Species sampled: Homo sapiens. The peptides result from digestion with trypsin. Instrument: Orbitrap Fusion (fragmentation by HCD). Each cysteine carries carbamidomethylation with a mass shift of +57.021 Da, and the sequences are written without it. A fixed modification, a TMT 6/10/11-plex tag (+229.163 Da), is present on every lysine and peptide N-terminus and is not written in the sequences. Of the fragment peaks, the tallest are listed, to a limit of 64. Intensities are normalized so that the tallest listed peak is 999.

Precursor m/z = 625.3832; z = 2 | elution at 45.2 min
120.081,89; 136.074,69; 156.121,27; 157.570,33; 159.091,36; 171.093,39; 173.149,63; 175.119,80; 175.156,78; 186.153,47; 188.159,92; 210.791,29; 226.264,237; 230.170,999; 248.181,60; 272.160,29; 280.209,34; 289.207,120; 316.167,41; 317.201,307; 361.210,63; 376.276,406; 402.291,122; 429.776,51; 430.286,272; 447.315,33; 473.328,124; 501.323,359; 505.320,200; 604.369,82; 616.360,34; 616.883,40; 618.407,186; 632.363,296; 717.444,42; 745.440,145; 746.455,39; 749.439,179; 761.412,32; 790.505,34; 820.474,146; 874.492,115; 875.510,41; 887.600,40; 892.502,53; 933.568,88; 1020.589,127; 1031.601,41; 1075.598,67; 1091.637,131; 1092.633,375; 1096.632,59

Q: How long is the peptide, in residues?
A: The peptide has 7 residues.

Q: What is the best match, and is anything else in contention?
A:
1. SLAMLEK - confident, 99%

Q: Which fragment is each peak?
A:
230.170	whole tag
376.276	y1
501.323	b3
317.201	b1
632.363	b4
430.286	b2
505.320	y2
618.407	y3
749.439	y4
820.474	y5
745.440	b5
473.328	a3
402.291	a2
289.207	a1
874.492	b6
933.568	y6
604.369	a4
316.167	internal-LAM

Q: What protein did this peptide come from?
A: Cell cycle checkpoint control protein RAD9A (RAD9A, Q99638), residues 86 to 92.

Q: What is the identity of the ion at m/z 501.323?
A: The peak at m/z 501.323 is the ion b3, which here means the first 3 residues (SLA), charge 1+.

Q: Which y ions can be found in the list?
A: y1, y2, y3, y4, y5 and y6.